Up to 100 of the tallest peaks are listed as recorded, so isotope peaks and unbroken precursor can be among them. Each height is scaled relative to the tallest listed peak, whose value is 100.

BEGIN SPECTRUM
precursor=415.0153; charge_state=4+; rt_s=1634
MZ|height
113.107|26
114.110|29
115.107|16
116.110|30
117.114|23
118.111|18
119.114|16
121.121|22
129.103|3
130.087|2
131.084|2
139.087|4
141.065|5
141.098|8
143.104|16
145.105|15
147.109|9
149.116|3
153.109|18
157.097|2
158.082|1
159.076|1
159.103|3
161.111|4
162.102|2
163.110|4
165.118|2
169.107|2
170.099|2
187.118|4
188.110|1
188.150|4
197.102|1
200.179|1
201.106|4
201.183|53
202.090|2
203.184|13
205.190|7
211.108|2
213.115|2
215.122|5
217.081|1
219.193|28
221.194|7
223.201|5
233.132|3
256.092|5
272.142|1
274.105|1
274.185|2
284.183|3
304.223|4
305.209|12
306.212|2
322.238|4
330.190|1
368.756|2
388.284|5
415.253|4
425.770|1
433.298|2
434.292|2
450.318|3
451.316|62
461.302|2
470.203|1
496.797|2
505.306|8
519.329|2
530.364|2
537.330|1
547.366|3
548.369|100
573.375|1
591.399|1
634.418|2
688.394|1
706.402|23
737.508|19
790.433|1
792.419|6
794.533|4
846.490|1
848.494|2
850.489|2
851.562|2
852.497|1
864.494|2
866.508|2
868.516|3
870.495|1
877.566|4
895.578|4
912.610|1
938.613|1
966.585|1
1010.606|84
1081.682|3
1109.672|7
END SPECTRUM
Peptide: [+304.2054]-K[+304.2054]GTDVPK[+304.2054]
Estimated confidence: 0.99
Modified residues: an iTRAQ 8-plex tag on the N-terminus, an iTRAQ 8-plex tag on K1 and an iTRAQ 8-plex tag on K7 | Elemental formula: C53[13C]21H129N18[15N]3O20 | Explained intensity: 59% | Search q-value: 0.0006
Assignments:
y1	451.316
y2	548.369
b1	737.508
b2	794.533
b3	895.578
b4	1010.606
b5	1109.672
y1-NH3	434.292
y5-NH3	846.490
b3-H2O	877.566
b4-H2O^2	496.797
a5	1081.682
int(GT-H2O)	141.065
int(GT)	159.076
int(TD)	217.081
int(GTD-H2O)	256.092
int(GTD)	274.105
whole tag	305.209
tag reporter	113.107
tag reporter	114.110
tag reporter	115.107
tag reporter	116.110
tag reporter	117.114
tag reporter	118.111
tag reporter	119.114
tag reporter	121.121
whole tag isotope	306.212

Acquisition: The sample was obtained from Homo sapiens. Conditions of this sample: strain: Calu-3; material: cells. Protein cleavage by trypsin. The instrument used was TripleTOF 5600.